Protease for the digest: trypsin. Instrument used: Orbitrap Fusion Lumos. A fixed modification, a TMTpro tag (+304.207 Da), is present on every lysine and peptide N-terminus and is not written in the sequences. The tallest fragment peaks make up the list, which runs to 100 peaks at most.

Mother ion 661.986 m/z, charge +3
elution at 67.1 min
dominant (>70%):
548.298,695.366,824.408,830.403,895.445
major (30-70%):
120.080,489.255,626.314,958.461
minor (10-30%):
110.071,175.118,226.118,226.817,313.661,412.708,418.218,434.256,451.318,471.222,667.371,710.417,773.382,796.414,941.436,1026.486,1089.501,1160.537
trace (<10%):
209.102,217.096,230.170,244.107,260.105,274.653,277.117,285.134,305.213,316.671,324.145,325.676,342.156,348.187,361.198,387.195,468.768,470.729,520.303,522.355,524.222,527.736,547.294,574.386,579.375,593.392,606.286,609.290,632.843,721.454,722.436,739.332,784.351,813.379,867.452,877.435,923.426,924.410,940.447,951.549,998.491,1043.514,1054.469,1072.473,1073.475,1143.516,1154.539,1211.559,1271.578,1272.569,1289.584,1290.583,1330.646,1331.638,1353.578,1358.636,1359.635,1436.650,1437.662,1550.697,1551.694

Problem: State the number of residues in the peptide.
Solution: It has 14 residues.

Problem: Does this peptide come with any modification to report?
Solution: No modifications to list.

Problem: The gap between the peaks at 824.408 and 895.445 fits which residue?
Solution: The step is 71.037; alanine (A) has residue mass 71.037 and matches it.

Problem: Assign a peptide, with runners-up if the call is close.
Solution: ENFEAMQGFHAGWR - firm, 99%

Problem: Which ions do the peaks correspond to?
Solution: 175.118 [y1+], 361.198 [y2+], 418.218 [y3+], 489.255 [y4+], 626.314 [y5+], 313.661 [y5++], 773.382 [y6+], 387.195 [y6++], 830.403 [y7+], 958.461 [y8+], 1089.501 [y9+], 1160.537 [y10+], 1289.584 [y11+], 1436.650 [y12+], 1550.697 [y13+], 434.256 [b1+], 548.298 [b2+], 695.366 [b3+], 824.408 [b4+], 895.445 [b5+], 1026.486 [b6+], 1154.539 [b7+], 1211.559 [b8+], 1358.636 [b9+], 609.290 [y5-NH3+], 813.379 [y7-NH3+], 941.436 [y8-NH3+], 471.222 [y8-NH3++], 1072.473 [y9-NH3+], 1143.516 [y10-NH3+], 1271.578 [y11-H2O+], 877.435 [b5-H2O+], 520.303 [a2+], 667.371 [a3+], 796.414 [a4+], 867.452 [a5+], 998.491 [a6+], 1330.646 [a9+], 209.102 [internal HA], 244.107 [internal GW], 260.105 [internal MQ], 277.117 [internal FE], 285.134 [internal FH], 342.156 [internal GFH], 110.071 [Imm-H], 120.080 [Imm-F], 305.213 [tag ion], 1073.475 [y9-NH3+ isotope], 1290.583 [y11+ isotope], 1331.638 [a9+ isotope], 1359.635 [b9+ isotope], 1437.662 [y12+ isotope], 1551.694 [y13+ isotope]

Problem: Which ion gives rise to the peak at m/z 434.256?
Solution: m/z 434.256 is b1+: the first residue (E), charge 1+.

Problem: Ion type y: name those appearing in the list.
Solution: y1, y2, y3, y4, y5, y6, y7, y8, y9, y10, y11, y12 and y13.

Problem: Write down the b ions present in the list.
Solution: b1, b2, b3, b4, b5, b6, b7, b8 and b9.

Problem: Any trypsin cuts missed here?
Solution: There are none.